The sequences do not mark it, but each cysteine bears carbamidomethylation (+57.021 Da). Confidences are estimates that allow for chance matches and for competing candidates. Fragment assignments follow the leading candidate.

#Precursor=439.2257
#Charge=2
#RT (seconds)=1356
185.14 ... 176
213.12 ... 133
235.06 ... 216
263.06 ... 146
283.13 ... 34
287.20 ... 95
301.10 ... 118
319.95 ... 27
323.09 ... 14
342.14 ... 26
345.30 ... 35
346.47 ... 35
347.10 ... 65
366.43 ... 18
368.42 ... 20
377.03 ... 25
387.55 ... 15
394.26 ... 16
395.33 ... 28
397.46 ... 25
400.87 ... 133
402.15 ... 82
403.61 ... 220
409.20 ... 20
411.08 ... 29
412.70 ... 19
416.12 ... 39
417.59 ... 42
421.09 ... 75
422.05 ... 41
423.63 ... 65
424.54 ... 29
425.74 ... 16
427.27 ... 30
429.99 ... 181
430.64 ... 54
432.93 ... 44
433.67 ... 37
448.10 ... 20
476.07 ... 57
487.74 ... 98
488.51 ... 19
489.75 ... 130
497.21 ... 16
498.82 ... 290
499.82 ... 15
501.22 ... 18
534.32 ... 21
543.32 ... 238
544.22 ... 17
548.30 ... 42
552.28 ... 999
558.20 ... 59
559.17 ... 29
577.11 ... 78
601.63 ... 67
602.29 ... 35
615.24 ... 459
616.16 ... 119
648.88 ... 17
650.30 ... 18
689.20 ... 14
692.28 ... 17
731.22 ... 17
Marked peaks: 301.10 y3 +PGK | 402.15 y4 +T | 558.20 y6 +GV | 615.24 y7 +G | 263.06 b2 +M(diox)V | 319.95 b3 +G | 377.03 b4 +G | 476.07 b5 +V | 577.11 b6 +T | 283.13 y3-H2O | 235.06 a2 | 448.10 a5 | 429.99 p-H2O 2+ | 616.16 y7 iso1
Proposed sequence: M(diox)VGGVTPGK (confidence 90%)
Modified residues: dioxidation on M1 | Formula: C36H64N10O13S | Monoisotopic mass: 876.4375 Da | Mass error: -0.7 ppm | Share of listed intensity explained: 30% | Bonds covered: 5 of 8 | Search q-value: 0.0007 | Protein match: Succinate--CoA ligase [ADP-forming] subunit alpha (sucD, P0AGF1) | Location: 35-43 | Order not shown by the fragments: M1-V2, P7-K9

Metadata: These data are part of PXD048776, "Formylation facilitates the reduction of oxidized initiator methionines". The sample comes from Escherichia coli. The proteins underwent trypsin digestion. Note that fragmentation was by CID. Fragment tolerance: 0.5 m/z.